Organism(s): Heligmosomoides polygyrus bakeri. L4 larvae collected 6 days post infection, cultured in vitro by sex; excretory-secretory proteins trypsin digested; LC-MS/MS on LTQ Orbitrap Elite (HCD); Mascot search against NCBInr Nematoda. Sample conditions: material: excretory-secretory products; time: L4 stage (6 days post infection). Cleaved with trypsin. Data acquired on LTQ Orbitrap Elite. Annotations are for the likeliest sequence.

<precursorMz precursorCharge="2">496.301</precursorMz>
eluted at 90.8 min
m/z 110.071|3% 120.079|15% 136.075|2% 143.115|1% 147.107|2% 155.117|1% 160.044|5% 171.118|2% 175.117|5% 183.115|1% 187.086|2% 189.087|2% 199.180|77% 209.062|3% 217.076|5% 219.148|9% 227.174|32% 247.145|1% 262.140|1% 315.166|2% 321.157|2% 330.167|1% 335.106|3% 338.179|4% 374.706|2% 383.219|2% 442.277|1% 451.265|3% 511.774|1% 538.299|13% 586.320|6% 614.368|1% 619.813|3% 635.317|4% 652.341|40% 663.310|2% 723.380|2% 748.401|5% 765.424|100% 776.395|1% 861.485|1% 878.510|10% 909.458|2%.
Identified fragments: 136.075 (Y immonium) | 175.117 (y1) | 199.180 (a2) | 227.174 (b2) | 315.166 (internal INS) | 321.157 (y2-NH3) | 338.179 (y2) | 374.706 (y6-NH3 2+) | 383.219 (y6 2+) | 451.265 (y3) | 538.299 (y4) | 635.317 (y5-NH3) | 652.341 (y5) | 748.401 (y6-NH3) | 765.424 (y6) | 861.485 (y7-NH3) | 878.510 (y7)
Candidate: LIINSLYR, probability 0.99
Mods: none
Chemical formula: C46H78N12O12
Share of listed intensity explained: 80%
Backbone bonds with an ion: 7 of 7
Order taken from the database: none